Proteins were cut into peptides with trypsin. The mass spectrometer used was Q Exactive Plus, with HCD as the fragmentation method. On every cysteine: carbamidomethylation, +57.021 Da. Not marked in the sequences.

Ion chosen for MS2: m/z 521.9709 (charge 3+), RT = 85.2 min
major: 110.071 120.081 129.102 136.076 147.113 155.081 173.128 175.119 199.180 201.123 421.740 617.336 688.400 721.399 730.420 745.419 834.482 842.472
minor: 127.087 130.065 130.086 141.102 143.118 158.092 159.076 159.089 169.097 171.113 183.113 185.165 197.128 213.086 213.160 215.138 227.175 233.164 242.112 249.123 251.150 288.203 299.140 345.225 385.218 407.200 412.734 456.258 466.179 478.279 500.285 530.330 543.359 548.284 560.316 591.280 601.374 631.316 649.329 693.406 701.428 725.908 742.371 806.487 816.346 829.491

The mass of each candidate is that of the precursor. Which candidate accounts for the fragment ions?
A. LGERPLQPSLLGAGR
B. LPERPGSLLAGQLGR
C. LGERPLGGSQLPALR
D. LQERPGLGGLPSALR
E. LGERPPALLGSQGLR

Option E: LGERPPALLGSQGLR. Matches (b and y ions) = 4 for A, 3 for B, 5 for C, 3 for D and 11 for E.

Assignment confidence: 0.99
Interpreted peaks: a2 at 143.118, y1-NH3 at 158.092, b2 at 171.113, y1 at 175.119, y2 at 288.203, y3 at 345.225, b4 at 456.258, y5 at 560.316, y6 at 617.336, y13-H2O²⁺ at 688.400, a7 at 693.406, b7 at 721.399, y14²⁺ at 725.908, y7 at 730.420, a8 at 806.487, b8 at 834.482